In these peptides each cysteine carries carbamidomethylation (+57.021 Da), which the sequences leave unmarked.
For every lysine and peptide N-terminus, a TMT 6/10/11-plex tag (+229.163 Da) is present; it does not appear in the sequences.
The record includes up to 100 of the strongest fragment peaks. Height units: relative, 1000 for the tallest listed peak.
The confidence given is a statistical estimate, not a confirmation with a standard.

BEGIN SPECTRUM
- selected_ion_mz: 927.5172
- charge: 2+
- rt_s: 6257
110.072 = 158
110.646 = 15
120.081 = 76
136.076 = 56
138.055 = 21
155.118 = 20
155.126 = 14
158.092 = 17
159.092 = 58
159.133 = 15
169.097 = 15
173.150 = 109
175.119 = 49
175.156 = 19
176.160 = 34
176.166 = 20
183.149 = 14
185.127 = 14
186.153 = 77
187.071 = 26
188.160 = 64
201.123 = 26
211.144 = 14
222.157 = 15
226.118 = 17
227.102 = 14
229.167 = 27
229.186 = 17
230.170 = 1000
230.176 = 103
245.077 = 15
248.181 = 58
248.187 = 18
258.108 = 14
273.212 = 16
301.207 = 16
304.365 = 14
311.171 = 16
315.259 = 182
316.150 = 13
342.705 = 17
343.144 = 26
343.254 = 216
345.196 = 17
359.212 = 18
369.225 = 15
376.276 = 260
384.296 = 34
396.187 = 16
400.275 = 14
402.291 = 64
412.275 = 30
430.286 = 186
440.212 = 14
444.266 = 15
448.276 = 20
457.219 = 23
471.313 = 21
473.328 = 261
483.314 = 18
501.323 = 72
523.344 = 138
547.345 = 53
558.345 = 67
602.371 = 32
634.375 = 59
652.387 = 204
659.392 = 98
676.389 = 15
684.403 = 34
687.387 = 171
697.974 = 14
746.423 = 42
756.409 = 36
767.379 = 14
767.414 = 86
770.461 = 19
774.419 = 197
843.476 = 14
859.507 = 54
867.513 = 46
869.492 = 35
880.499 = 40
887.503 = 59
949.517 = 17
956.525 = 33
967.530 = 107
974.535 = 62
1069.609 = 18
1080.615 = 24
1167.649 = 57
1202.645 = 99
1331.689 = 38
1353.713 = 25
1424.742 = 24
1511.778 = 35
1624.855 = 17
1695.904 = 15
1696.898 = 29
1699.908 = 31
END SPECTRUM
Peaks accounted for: 376.276 y1 +K, 523.344 y2 +F, 652.387 y3 +E, 767.414 y4 +D, 880.499 y5 +L, 967.530 y6 +S, 1080.615 y7 +I, 1167.649 y8 +S, 1353.713 y10 +GE, 1424.742 y11 +A, 1511.778 y12 +S, 343.254 b1 +L, 430.286 b2 +S, 501.323 b3 +A, 558.345 b4 +G, 687.387 b5 +E, 774.419 b6 +S, 887.503 b7 +I, 974.535 b8 +S, 1202.645 b10 +LD, 1331.689 b11 +E, 634.375 y3-H2O, 949.517 y6-H2O, 412.275 b2-H2O, 483.314 b3-H2O, 756.409 b6-H2O, 869.492 b7-H2O, 956.525 b8-H2O, 1069.609 b9-H2O, 315.259 a1, 402.291 a2, 473.328 a3, 659.392 a5, 746.423 a6, 859.507 a7, 187.071 int(GE), 201.123 int(SI), 245.077 int(DE), 258.108 int(AGE), 316.150 int(SLD), 120.081 imm F, 230.170 intact tag
Top candidate: LSAGESISLDEFK
How sure: 99%
PTMs: only the fixed ones | Bonds covered: 12 of 12 | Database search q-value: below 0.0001 | Residues the ladder does not order: none

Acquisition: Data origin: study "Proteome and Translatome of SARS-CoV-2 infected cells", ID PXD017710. The sample derives from Homo sapiens. Experimental condition: run type: fraction series; material: cells; fraction: 4. Proteolytic enzyme: trypsin. The mass spectrometer used was Q Exactive HF, with HCD as the fragmentation method.